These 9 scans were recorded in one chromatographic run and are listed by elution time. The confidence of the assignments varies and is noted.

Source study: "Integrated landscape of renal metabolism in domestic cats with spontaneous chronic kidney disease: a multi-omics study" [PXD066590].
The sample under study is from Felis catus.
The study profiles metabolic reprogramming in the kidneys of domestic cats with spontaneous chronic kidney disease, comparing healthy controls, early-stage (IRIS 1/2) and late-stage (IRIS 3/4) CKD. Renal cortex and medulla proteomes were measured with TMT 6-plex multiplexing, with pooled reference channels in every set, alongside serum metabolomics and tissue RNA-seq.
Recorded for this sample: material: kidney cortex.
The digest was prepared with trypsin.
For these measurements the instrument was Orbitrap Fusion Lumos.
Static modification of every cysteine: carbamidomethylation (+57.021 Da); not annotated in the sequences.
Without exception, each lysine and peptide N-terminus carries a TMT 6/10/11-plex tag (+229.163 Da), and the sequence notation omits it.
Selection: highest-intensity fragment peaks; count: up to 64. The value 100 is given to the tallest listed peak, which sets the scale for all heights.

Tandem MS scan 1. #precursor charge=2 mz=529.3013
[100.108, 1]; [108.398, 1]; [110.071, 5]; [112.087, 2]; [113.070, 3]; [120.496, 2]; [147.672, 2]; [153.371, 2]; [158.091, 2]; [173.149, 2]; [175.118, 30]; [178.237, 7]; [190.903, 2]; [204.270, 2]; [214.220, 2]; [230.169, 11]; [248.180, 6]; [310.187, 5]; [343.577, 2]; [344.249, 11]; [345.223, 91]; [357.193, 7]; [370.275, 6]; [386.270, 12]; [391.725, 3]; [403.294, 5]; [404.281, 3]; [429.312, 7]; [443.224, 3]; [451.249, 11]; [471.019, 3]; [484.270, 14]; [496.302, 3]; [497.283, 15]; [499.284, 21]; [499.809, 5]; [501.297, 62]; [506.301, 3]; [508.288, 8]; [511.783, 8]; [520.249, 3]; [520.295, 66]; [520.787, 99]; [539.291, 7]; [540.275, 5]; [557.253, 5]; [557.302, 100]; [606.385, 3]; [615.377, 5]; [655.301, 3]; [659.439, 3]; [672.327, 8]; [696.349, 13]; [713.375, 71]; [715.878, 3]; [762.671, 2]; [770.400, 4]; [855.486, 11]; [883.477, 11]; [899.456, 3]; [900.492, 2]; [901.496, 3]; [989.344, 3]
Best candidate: RDPDGIR (90%)
Precursor mass error: +0.1 ppm; Organism: Felis catus; Neutral mass: 1056.588 Da
Assignments:
[100.108, 1] n/a; [108.398, 1] n/a; [110.071, 5] n/a; [112.087, 2] immonium R-NH3; [113.070, 3] n/a; [120.496, 2] n/a; [147.672, 2] n/a; [153.371, 2] n/a; [158.091, 2] y1-NH3; [173.149, 2] n/a; [175.118, 30] y1; [178.237, 7] n/a; [190.903, 2] n/a; [204.270, 2] n/a; [214.220, 2] n/a; [230.169, 11] cleaved tag; [248.180, 6] n/a; [310.187, 5] n/a; [343.577, 2] n/a; [344.249, 11] n/a; [345.223, 91] y3; [357.193, 7] b4²⁺; [370.275, 6] n/a; [386.270, 12] b1; [391.725, 3] n/a; [403.294, 5] n/a; [404.281, 3] n/a; [429.312, 7] n/a; [443.224, 3] y4-NH3; [451.249, 11] n/a; [471.019, 3] n/a; [484.270, 14] b2-NH3; [496.302, 3] n/a; [497.283, 15] n/a; [499.284, 21] n/a; [499.809, 5] n/a; [501.297, 62] b2; [506.301, 3] n/a; [508.288, 8] n/a; [511.783, 8] n/a; [520.249, 3] n/a; [520.295, 66] p-H2O²⁺; [520.787, 99] p-NH3²⁺; [539.291, 7] y5-H2O; [540.275, 5] y5-NH3; [557.253, 5] n/a; [557.302, 100] y5; [606.385, 3] n/a; [615.377, 5] n/a; [655.301, 3] y6-NH3; [659.439, 3] n/a; [672.327, 8] y6; [696.349, 13] b4-NH3; [713.375, 71] b4; [715.878, 3] n/a; [762.671, 2] n/a; [770.400, 4] b5; [855.486, 11] a6; [883.477, 11] b6; [899.456, 3] n/a; [900.492, 2] n/a; [901.496, 3] n/a; [989.344, 3] n/a

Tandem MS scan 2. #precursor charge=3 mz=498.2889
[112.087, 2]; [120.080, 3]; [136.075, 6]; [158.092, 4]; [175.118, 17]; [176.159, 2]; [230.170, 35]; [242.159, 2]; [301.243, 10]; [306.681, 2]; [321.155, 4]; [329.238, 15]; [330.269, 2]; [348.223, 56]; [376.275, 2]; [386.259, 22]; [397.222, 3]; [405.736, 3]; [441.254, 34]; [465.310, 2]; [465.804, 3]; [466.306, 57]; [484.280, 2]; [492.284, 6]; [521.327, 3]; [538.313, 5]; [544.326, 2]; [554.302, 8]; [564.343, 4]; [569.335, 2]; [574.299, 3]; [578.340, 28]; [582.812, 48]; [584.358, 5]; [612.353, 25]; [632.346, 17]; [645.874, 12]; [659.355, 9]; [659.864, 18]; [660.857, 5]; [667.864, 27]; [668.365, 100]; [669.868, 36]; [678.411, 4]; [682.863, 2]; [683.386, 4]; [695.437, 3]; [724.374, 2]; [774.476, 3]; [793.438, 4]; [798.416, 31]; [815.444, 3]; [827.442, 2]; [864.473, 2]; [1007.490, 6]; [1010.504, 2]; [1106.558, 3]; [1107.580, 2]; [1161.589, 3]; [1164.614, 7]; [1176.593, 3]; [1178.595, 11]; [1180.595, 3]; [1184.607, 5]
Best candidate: VGPEADKYR (99%)
Precursor mass error: -0.2 ppm; Organism: Felis catus; Neutral mass: 1491.845 Da
Assignments:
[112.087, 2] immonium R-NH3; [120.080, 3] n/a; [136.075, 6] immonium Y; [158.092, 4] y1-NH3; [175.118, 17] y1; [176.159, 2] n/a; [230.170, 35] cleaved tag; [242.159, 2] n/a; [301.243, 10] a1; [306.681, 2] n/a; [321.155, 4] y2-NH3; [329.238, 15] b1; [330.269, 2] n/a; [348.223, 56] y3²⁺; [376.275, 2] n/a; [386.259, 22] b2; [397.222, 3] y4-NH3²⁺; [405.736, 3] y4²⁺; [441.254, 34] y5²⁺; [465.310, 2] n/a; [465.804, 3] n/a; [466.306, 57] n/a; [484.280, 2] n/a; [492.284, 6] p-H2O³⁺; [521.327, 3] KY internal; [538.313, 5] n/a; [544.326, 2] ADK internal; [554.302, 8] y7²⁺; [564.343, 4] n/a; [569.335, 2] b7-H2O²⁺; [574.299, 3] y8-NH3²⁺; [578.340, 28] b7²⁺; [582.812, 48] y8²⁺; [584.358, 5] a4; [612.353, 25] b4; [632.346, 17] n/a; [645.874, 12] n/a; [659.355, 9] n/a; [659.864, 18] n/a; [660.857, 5] n/a; [667.864, 27] n/a; [668.365, 100] n/a; [669.868, 36] n/a; [678.411, 4] y3-NH3; [682.863, 2] n/a; [683.386, 4] b5; [695.437, 3] y3; [724.374, 2] n/a; [774.476, 3] n/a; [793.438, 4] y4-NH3; [798.416, 31] b6; [815.444, 3] n/a; [827.442, 2] n/a; [864.473, 2] y5-NH3; [1007.490, 6] n/a; [1010.504, 2] n/a; [1106.558, 3] n/a; [1107.580, 2] n/a; [1161.589, 3] n/a; [1164.614, 7] y8; [1176.593, 3] n/a; [1178.595, 11] n/a; [1180.595, 3] n/a; [1184.607, 5] n/a

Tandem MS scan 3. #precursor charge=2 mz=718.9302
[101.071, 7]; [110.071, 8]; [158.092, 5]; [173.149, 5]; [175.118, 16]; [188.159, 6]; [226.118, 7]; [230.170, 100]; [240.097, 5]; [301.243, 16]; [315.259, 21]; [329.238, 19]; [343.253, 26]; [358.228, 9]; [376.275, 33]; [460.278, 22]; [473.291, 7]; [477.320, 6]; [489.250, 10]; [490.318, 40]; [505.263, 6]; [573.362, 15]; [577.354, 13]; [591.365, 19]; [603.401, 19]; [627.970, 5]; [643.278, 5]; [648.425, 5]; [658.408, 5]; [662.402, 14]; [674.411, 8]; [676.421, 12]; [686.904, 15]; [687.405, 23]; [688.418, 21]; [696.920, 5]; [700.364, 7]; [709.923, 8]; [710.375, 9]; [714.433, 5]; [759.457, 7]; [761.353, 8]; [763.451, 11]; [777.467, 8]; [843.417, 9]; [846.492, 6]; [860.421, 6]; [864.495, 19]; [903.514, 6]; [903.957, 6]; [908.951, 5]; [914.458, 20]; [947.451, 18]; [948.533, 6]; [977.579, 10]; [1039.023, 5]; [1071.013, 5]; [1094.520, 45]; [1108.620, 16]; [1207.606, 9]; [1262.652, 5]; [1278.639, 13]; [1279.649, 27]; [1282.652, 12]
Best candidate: VMLTTAGGTK (99%)
Precursor mass error: -1.1 ppm; Organism: Felis catus; Neutral mass: 1435.846 Da
Assignments:
[101.071, 7] n/a; [110.071, 8] n/a; [158.092, 5] n/a; [173.149, 5] n/a; [175.118, 16] n/a; [188.159, 6] n/a; [226.118, 7] n/a; [230.170, 100] cleaved tag; [240.097, 5] n/a; [301.243, 16] a1; [315.259, 21] n/a; [329.238, 19] b1; [343.253, 26] n/a; [358.228, 9] n/a; [376.275, 33] y1; [460.278, 22] b2; [473.291, 7] n/a; [477.320, 6] y2; [489.250, 10] n/a; [490.318, 40] n/a; [505.263, 6] n/a; [573.362, 15] b3; [577.354, 13] n/a; [591.365, 19] y4; [603.401, 19] n/a; [627.970, 5] n/a; [643.278, 5] n/a; [648.425, 5] n/a; [658.408, 5] n/a; [662.402, 14] y5; [674.411, 8] b4; [676.421, 12] n/a; [686.904, 15] n/a; [687.405, 23] n/a; [688.418, 21] n/a; [696.920, 5] n/a; [700.364, 7] n/a; [709.923, 8] p-H2O²⁺; [710.375, 9] n/a; [714.433, 5] n/a; [759.457, 7] n/a; [761.353, 8] n/a; [763.451, 11] y6; [777.467, 8] n/a; [843.417, 9] n/a; [846.492, 6] b6; [860.421, 6] n/a; [864.495, 19] y7; [903.514, 6] b7; [903.957, 6] n/a; [908.951, 5] n/a; [914.458, 20] n/a; [947.451, 18] n/a; [948.533, 6] n/a; [977.579, 10] y8; [1039.023, 5] n/a; [1071.013, 5] n/a; [1094.520, 45] n/a; [1108.620, 16] y9; [1207.606, 9] n/a; [1262.652, 5] n/a; [1278.639, 13] n/a; [1279.649, 27] n/a; [1282.652, 12] n/a

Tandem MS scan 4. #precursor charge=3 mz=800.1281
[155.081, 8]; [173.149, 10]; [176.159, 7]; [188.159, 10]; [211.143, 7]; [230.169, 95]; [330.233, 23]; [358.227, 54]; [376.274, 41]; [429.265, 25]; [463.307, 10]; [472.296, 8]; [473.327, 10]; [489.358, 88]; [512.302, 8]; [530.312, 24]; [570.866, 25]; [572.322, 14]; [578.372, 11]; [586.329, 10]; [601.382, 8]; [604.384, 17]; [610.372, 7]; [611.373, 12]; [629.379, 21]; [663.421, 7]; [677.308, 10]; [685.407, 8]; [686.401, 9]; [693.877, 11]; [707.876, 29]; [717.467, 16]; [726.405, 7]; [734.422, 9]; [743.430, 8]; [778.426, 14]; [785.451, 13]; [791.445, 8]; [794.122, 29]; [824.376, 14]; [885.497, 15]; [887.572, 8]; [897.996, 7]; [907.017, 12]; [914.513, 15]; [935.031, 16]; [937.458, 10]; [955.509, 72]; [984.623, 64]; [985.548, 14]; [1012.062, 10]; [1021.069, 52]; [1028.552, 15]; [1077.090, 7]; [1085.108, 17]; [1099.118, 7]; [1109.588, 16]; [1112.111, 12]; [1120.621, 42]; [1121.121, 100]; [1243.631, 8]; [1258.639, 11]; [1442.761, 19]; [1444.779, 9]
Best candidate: QATVGDINTERPGLLDLK (99%)
Precursor mass error: -0.4 ppm; Organism: Felis catus; Neutral mass: 2397.362 Da
Assignments:
[155.081, 8] PG internal; [173.149, 10] n/a; [176.159, 7] n/a; [188.159, 10] n/a; [211.143, 7] n/a; [230.169, 95] cleaved tag; [330.233, 23] a1; [358.227, 54] b1; [376.274, 41] y1; [429.265, 25] b2; [463.307, 10] n/a; [472.296, 8] n/a; [473.327, 10] n/a; [489.358, 88] y2; [512.302, 8] b3-H2O; [530.312, 24] b3; [570.866, 25] y8²⁺; [572.322, 14] n/a; [578.372, 11] n/a; [586.329, 10] n/a; [601.382, 8] a4; [604.384, 17] y3; [610.372, 7] n/a; [611.373, 12] b4-H2O; [629.379, 21] b4; [663.421, 7] n/a; [677.308, 10] n/a; [685.407, 8] n/a; [686.401, 9] b5; [693.877, 11] n/a; [707.876, 29] b11²⁺; [717.467, 16] y4; [726.405, 7] n/a; [734.422, 9] y11-NH3²⁺; [743.430, 8] n/a; [778.426, 14] n/a; [785.451, 13] n/a; [791.445, 8] n/a; [794.122, 29] p-H2O³⁺; [824.376, 14] n/a; [885.497, 15] y14²⁺; [887.572, 8] y6; [897.996, 7] b15²⁺; [907.017, 12] n/a; [914.513, 15] b7; [935.031, 16] y15²⁺; [937.458, 10] n/a; [955.509, 72] b16²⁺; [984.623, 64] y7; [985.548, 14] y16²⁺; [1012.062, 10] n/a; [1021.069, 52] y17²⁺; [1028.552, 15] b8; [1077.090, 7] n/a; [1085.108, 17] n/a; [1099.118, 7] n/a; [1109.588, 16] n/a; [1112.111, 12] n/a; [1120.621, 42] n/a; [1121.121, 100] n/a; [1243.631, 8] n/a; [1258.639, 11] b10; [1442.761, 19] n/a; [1444.779, 9] n/a
Probably co-isolated: SCAEFLSLSK (2+), giving y2 463.307, y4 663.421, b4 677.308, b5 824.376, b6 937.458

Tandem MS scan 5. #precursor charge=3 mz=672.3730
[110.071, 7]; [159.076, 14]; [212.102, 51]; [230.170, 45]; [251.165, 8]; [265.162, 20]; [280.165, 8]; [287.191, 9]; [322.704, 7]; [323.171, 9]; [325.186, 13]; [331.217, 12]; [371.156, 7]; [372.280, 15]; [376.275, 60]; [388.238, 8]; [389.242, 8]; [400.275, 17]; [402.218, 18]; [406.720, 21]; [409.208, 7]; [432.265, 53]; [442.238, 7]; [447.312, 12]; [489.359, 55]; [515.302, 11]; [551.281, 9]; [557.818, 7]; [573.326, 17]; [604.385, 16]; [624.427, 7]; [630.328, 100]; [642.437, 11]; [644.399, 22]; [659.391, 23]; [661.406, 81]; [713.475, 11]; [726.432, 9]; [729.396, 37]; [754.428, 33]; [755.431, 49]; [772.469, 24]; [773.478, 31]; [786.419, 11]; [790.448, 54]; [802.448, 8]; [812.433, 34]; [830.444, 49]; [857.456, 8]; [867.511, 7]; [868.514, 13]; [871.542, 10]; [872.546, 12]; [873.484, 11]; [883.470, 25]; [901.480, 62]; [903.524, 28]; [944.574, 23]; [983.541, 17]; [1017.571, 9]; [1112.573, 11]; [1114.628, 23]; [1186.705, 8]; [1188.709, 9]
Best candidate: GDLDVTAPNLEGDLK (99%)
Precursor mass error: -0.8 ppm; Organism: Felis catus; Neutral mass: 2014.097 Da
Assignments:
[110.071, 7] n/a; [159.076, 14] n/a; [212.102, 51] PN internal; [230.170, 45] cleaved tag; [251.165, 8] n/a; [265.162, 20] n/a; [280.165, 8] n/a; [287.191, 9] b1; [322.704, 7] n/a; [323.171, 9] n/a; [325.186, 13] PNL internal; [331.217, 12] n/a; [371.156, 7] n/a; [372.280, 15] n/a; [376.275, 60] y1; [388.238, 8] n/a; [389.242, 8] n/a; [400.275, 17] n/a; [402.218, 18] b2; [406.720, 21] n/a; [409.208, 7] n/a; [432.265, 53] n/a; [442.238, 7] n/a; [447.312, 12] n/a; [489.359, 55] y2; [515.302, 11] b3; [551.281, 9] n/a; [557.818, 7] y8²⁺; [573.326, 17] n/a; [604.385, 16] y3; [624.427, 7] n/a; [630.328, 100] b4; [642.437, 11] n/a; [644.399, 22] n/a; [659.391, 23] n/a; [661.406, 81] y4; [713.475, 11] n/a; [726.432, 9] n/a; [729.396, 37] b5; [754.428, 33] n/a; [755.431, 49] n/a; [772.469, 24] n/a; [773.478, 31] n/a; [786.419, 11] n/a; [790.448, 54] y5; [802.448, 8] a6; [812.433, 34] b6-H2O; [830.444, 49] b6; [857.456, 8] n/a; [867.511, 7] n/a; [868.514, 13] n/a; [871.542, 10] n/a; [872.546, 12] n/a; [873.484, 11] a7; [883.470, 25] b7-H2O; [901.480, 62] b7; [903.524, 28] y6; [944.574, 23] n/a; [983.541, 17] n/a; [1017.571, 9] y7; [1112.573, 11] b9; [1114.628, 23] y8; [1186.705, 8] n/a; [1188.709, 9] n/a

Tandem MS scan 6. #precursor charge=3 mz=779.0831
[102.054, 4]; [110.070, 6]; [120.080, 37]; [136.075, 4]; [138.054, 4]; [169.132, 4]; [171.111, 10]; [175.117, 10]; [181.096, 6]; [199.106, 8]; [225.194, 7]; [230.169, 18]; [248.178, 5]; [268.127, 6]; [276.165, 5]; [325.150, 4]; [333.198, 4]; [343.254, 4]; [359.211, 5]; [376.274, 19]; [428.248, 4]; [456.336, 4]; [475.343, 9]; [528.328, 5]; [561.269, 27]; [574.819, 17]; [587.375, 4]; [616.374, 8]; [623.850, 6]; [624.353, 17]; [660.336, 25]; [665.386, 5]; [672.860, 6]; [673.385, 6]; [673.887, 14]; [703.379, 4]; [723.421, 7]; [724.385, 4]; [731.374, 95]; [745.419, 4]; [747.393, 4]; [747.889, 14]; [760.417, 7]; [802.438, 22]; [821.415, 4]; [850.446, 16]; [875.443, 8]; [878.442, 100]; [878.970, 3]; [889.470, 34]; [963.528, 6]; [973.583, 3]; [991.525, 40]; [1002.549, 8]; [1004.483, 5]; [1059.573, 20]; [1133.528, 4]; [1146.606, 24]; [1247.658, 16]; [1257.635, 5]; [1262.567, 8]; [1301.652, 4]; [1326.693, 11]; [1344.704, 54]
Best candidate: ESDVAFIPTSGLSGENLITR (99%)
Precursor mass error: +0.2 ppm; Organism: Felis catus; Neutral mass: 2334.227 Da
Assignments:
[102.054, 4] immonium E; [110.070, 6] n/a; [120.080, 37] immonium F; [136.075, 4] n/a; [138.054, 4] n/a; [169.132, 4] n/a; [171.111, 10] VA internal; [175.117, 10] y1; [181.096, 6] PT-H2O internal; [199.106, 8] PT internal; [225.194, 7] n/a; [230.169, 18] cleaved tag; [248.178, 5] n/a; [268.127, 6] n/a; [276.165, 5] y2; [325.150, 4] n/a; [333.198, 4] n/a; [343.254, 4] n/a; [359.211, 5] b1; [376.274, 19] n/a; [428.248, 4] n/a; [456.336, 4] n/a; [475.343, 9] n/a; [528.328, 5] n/a; [561.269, 27] b3; [574.819, 17] n/a; [587.375, 4] n/a; [616.374, 8] y5; [623.850, 6] n/a; [624.353, 17] n/a; [660.336, 25] b4; [665.386, 5] n/a; [672.860, 6] y13²⁺; [673.385, 6] n/a; [673.887, 14] n/a; [703.379, 4] a5; [723.421, 7] n/a; [724.385, 4] n/a; [731.374, 95] b5; [745.419, 4] y6; [747.393, 4] n/a; [747.889, 14] n/a; [760.417, 7] n/a; [802.438, 22] y7; [821.415, 4] n/a; [850.446, 16] a6; [875.443, 8] n/a; [878.442, 100] b6; [878.970, 3] n/a; [889.470, 34] y8; [963.528, 6] a7; [973.583, 3] n/a; [991.525, 40] b7; [1002.549, 8] y9; [1004.483, 5] n/a; [1059.573, 20] y10; [1133.528, 4] n/a; [1146.606, 24] y11; [1247.658, 16] y12; [1257.635, 5] n/a; [1262.567, 8] n/a; [1301.652, 4] n/a; [1326.693, 11] y13-H2O; [1344.704, 54] y13

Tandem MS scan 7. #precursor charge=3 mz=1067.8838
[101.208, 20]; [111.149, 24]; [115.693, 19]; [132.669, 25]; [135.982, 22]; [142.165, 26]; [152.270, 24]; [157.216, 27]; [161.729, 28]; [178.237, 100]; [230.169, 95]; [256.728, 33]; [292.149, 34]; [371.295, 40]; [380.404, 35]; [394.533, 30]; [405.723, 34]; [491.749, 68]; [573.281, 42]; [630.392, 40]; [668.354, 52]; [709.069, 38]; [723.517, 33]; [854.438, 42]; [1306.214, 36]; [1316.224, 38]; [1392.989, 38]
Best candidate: HTEAWQYLGTTQAENEQELLAISALR (60%)
Neutral mass: 3200.630 Da
Assignments:
[101.208, 20] n/a; [111.149, 24] n/a; [115.693, 19] n/a; [132.669, 25] n/a; [135.982, 22] n/a; [142.165, 26] n/a; [152.270, 24] n/a; [157.216, 27] n/a; [161.729, 28] n/a; [178.237, 100] n/a; [230.169, 95] cleaved tag; [256.728, 33] n/a; [292.149, 34] n/a; [371.295, 40] n/a; [380.404, 35] n/a; [394.533, 30] n/a; [405.723, 34] n/a; [491.749, 68] b6²⁺; [573.281, 42] b7²⁺; [630.392, 40] y6; [668.354, 52] b4; [709.069, 38] n/a; [723.517, 33] n/a; [854.438, 42] b5; [1306.214, 36] n/a; [1316.224, 38] n/a; [1392.989, 38] n/a

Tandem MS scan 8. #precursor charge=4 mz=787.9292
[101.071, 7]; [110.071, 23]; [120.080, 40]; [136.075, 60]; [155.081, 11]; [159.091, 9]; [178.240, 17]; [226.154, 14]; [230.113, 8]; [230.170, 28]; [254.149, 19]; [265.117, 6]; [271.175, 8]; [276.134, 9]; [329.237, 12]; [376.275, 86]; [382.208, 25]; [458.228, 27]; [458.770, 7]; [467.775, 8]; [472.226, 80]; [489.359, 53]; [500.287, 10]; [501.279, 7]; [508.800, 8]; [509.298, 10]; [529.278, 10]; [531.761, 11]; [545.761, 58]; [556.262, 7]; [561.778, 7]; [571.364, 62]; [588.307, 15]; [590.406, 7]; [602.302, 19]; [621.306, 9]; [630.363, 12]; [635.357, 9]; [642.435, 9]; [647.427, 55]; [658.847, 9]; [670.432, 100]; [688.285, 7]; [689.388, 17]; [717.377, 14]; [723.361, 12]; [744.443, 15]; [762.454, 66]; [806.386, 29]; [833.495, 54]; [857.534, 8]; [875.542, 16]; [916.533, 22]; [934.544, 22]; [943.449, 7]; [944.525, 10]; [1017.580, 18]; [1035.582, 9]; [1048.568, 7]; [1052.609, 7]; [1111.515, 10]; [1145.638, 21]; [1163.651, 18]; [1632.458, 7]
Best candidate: VLEVYTTQPGVQFYTGNFLDGTLK (99%)
Precursor mass error: -0.7 ppm; Organism: Felis catus; Neutral mass: 3147.688 Da
Assignments:
[101.071, 7] immonium Q; [110.071, 23] n/a; [120.080, 40] immonium F; [136.075, 60] immonium Y; [155.081, 11] PG internal; [159.091, 9] n/a; [178.240, 17] n/a; [226.154, 14] n/a; [230.113, 8] TQ internal; [230.170, 28] cleaved tag; [254.149, 19] PGV internal; [265.117, 6] YT internal; [271.175, 8] n/a; [276.134, 9] QF internal; [329.237, 12] b1; [376.275, 86] y1; [382.208, 25] QPGV internal; [458.228, 27] n/a; [458.770, 7] n/a; [467.775, 8] n/a; [472.226, 80] n/a; [489.359, 53] y2; [500.287, 10] n/a; [501.279, 7] n/a; [508.800, 8] n/a; [509.298, 10] n/a; [529.278, 10] PGVQF internal; [531.761, 11] n/a; [545.761, 58] n/a; [556.262, 7] n/a; [561.778, 7] n/a; [571.364, 62] b3; [588.307, 15] n/a; [590.406, 7] y3; [602.302, 19] n/a; [621.306, 9] n/a; [630.363, 12] n/a; [635.357, 9] n/a; [642.435, 9] a4; [647.427, 55] y4; [658.847, 9] n/a; [670.432, 100] b4; [688.285, 7] n/a; [689.388, 17] n/a; [717.377, 14] n/a; [723.361, 12] n/a; [744.443, 15] y5-H2O; [762.454, 66] y5; [806.386, 29] n/a; [833.495, 54] b5; [857.534, 8] y6-H2O; [875.542, 16] y6; [916.533, 22] b6-H2O; [934.544, 22] b6; [943.449, 7] n/a; [944.525, 10] n/a; [1017.580, 18] b7-H2O; [1035.582, 9] b7; [1048.568, 7] n/a; [1052.609, 7] n/a; [1111.515, 10] n/a; [1145.638, 21] b8-H2O; [1163.651, 18] b8; [1632.458, 7] n/a

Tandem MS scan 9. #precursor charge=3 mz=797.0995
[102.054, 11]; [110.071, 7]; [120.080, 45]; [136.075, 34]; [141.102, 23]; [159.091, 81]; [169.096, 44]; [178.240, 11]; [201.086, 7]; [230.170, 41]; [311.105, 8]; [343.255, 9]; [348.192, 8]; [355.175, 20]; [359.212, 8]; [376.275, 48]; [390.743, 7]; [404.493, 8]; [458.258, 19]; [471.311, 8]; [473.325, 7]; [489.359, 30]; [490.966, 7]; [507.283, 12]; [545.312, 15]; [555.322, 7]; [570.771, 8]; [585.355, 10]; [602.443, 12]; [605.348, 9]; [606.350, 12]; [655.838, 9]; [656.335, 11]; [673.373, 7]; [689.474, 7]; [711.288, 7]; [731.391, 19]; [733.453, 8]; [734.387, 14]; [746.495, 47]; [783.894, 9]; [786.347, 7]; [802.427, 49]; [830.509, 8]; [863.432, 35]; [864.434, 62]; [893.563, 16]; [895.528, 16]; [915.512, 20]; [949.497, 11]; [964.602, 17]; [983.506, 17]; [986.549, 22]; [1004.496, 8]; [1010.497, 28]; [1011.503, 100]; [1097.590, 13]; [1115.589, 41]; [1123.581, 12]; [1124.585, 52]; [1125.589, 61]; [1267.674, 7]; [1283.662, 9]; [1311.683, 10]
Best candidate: TVDWALAEYM(ox)AFGSLLK (99%)
Precursor mass error: -1.6 ppm; Neutral mass: 2388.277 Da
Assignments:
[102.054, 11] immonium E; [110.071, 7] n/a; [120.080, 45] immonium F; [136.075, 34] immonium Y; [141.102, 23] n/a; [159.091, 81] immonium W; [169.096, 44] n/a; [178.240, 11] n/a; [201.086, 7] n/a; [230.170, 41] cleaved tag; [311.105, 8] n/a; [343.255, 9] n/a; [348.192, 8] n/a; [355.175, 20] n/a; [359.212, 8] n/a; [376.275, 48] y1; [390.743, 7] n/a; [404.493, 8] n/a; [458.258, 19] n/a; [471.311, 8] n/a; [473.325, 7] n/a; [489.359, 30] y2; [490.966, 7] n/a; [507.283, 12] n/a; [545.312, 15] b3; [555.322, 7] n/a; [570.771, 8] n/a; [585.355, 10] n/a; [602.443, 12] y3; [605.348, 9] n/a; [606.350, 12] n/a; [655.838, 9] n/a; [656.335, 11] n/a; [673.373, 7] n/a; [689.474, 7] y4; [711.288, 7] n/a; [731.391, 19] b4; [733.453, 8] n/a; [734.387, 14] n/a; [746.495, 47] y5; [783.894, 9] n/a; [786.347, 7] n/a; [802.427, 49] b5; [830.509, 8] n/a; [863.432, 35] n/a; [864.434, 62] n/a; [893.563, 16] y6; [895.528, 16] n/a; [915.512, 20] b6; [949.497, 11] n/a; [964.602, 17] y7; [983.506, 17] n/a; [986.549, 22] b7; [1004.496, 8] n/a; [1010.497, 28] n/a; [1011.503, 100] n/a; [1097.590, 13] b8-H2O; [1115.589, 41] b8; [1123.581, 12] n/a; [1124.585, 52] n/a; [1125.589, 61] n/a; [1267.674, 7] n/a; [1283.662, 9] n/a; [1311.683, 10] n/a